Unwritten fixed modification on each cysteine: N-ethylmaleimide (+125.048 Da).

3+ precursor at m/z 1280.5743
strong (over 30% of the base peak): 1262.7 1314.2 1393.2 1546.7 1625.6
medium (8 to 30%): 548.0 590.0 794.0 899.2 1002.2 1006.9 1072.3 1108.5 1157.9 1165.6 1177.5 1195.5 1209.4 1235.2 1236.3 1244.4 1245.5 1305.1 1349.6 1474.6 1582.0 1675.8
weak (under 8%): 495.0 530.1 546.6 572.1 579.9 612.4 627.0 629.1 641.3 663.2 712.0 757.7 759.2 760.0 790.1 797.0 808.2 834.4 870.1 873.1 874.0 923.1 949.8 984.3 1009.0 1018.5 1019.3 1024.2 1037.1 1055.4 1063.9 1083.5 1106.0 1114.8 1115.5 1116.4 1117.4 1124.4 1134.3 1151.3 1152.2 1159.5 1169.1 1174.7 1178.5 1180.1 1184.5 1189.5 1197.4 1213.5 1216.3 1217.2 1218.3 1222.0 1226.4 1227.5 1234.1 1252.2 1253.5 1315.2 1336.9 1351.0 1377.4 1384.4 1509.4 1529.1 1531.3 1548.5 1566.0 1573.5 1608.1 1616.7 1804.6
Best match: EGMGGGTSAGSYSAPSQSTNNTPRPQTNNNNATPNFGR [confident]
Mods: none
Calculated monoisotopic mass: 3838.6950 Da
Mass error: +1.6 ppm
Explained intensity: 36%
Bonds covered: 8 of 37
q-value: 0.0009
Precursor neutral mass: 3838.701 Da
Residues the ladder does not order: E1-S8, G10-S11, P15-Q17, T19-R38
Peaks accounted for: 1114.8 y20^2 | 1157.9 y21^2 | 1314.2 y24^2 | 1349.6 y25^2 | 1393.2 y26^2 | 1474.6 y27^2 | 1546.7 y29^2 | 1582.0 y30^2 | 1213.5 b14 | 1305.1 y24-H2O^2 | 1124.4 b13-H2O | 1195.5 b14-H2O | 590.0 b7 or y5 | 1625.6 b33^2 or y31^2

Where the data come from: Digestion enzyme: trypsin. Spectra from Orbitrap Fusion Lumos, fragmentation method CID. Low-resolution MS/MS; allow 0.5 m/z on fragment masses.